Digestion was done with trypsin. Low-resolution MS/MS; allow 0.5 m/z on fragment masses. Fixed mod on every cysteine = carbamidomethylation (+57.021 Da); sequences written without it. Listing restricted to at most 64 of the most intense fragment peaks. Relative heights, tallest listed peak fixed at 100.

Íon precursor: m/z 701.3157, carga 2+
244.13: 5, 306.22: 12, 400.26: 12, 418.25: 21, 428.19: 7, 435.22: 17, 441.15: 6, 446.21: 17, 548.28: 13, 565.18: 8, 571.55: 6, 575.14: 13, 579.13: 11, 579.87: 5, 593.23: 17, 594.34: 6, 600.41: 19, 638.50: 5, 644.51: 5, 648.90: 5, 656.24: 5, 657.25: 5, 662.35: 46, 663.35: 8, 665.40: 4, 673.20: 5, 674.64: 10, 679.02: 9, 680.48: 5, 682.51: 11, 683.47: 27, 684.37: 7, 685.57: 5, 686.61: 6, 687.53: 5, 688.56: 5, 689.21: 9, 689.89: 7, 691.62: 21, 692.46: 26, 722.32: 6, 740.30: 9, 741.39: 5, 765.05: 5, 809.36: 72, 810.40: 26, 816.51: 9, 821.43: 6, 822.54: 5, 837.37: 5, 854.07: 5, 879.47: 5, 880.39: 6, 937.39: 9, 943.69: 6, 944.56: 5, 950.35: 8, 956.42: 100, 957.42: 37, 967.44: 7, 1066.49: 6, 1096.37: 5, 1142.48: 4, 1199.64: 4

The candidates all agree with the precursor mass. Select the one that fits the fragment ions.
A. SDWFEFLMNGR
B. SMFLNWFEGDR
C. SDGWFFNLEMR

Answer: C
Matches (b and y ions) = 3 for A, 2 for B and 16 for C.

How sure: near certain
Annotation:
y2+	306.22
y3+	435.22
y4+	548.28
y5+	662.35
y6+	809.36
y7+	956.42
y8+	1142.48
y9+	1199.64
y9++	600.41
b4+	446.21
b5+	593.23
b6+	740.30
b8+	967.44
b9+	1096.37
b4-H2O+	428.19
b5-H2O+	575.14
b6-H2O+	722.32
b7-NH3+	837.37
b8-NH3+	950.35
a4+ or y3-NH3+	418.25
p-H2O++	692.46
b5+ isotope	594.34
y5+ isotope	663.35
b6+ isotope	741.39
y6+ isotope	810.40
y7+ isotope	957.42